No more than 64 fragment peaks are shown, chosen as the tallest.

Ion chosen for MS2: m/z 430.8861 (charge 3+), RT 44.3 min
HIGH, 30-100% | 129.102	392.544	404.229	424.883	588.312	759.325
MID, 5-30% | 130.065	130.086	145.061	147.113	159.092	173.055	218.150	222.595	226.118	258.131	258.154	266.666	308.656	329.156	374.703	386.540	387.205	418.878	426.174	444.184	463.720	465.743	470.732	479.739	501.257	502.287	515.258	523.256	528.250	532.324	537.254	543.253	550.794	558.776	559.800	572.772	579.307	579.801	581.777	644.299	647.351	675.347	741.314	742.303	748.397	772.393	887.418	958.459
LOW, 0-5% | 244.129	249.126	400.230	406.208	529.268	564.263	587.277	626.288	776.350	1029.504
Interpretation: N(deam)GDRVTDKWAK 99%
Monoisotopic mass: 1289.6364 Da; Intensity explained: 81%; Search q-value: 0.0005
Peak assignments: y10²⁺ (588.312) | y10³⁺ (392.544) | y1-H2O (129.102) | prec-H2O³⁺ (424.883) | y3 (404.229) | b7 (759.325) | y9²⁺ (559.800) | b6 (644.299) | y1 (147.113) | y10-H2O²⁺ (579.307) | immonium W (159.092) | y1-NH3 (130.086) | y5 (647.351) | b4 (444.184) | a5 (515.258) | y4 (532.324) | y2 (218.150) | y8²⁺ (502.287) | b5 (543.253) | b10²⁺ (572.772) | y10-NH3²⁺ (579.801) | b8 (887.418) | y6 (748.397) | b9²⁺ (537.254) | a2 (145.061) | y4²⁺ (266.666) | b2 (173.055) | b4²⁺ (222.595) | y9-H2O²⁺ (550.794) | b7-H2O (741.314) | y6²⁺ (374.703) | b9-H2O²⁺ (528.250) | y4-NH3²⁺ (258.154) | y3-NH3 (387.205) | int. GDR (329.156) | b4-H2O (426.174) | b7-NH3 (742.303) | b6-H2O (626.288) | int. DK (244.129) | b10-NH3²⁺ (564.263)

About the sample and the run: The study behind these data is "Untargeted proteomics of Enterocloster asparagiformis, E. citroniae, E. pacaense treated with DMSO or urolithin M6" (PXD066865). Study of urolithin metabolism by gut Enterocloster species. Cultures of E. asparagiformis, E. citroniae and E. pacaense were treated with urolithin M6 or DMSO vehicle, and untargeted proteomics was used to find proteins induced by the urolithin, leading to a 10-hydroxy urolithin dehydroxylase operon (uxd). Peptides were generated by digestion with trypsin. The mass spectrometer was Orbitrap Fusion.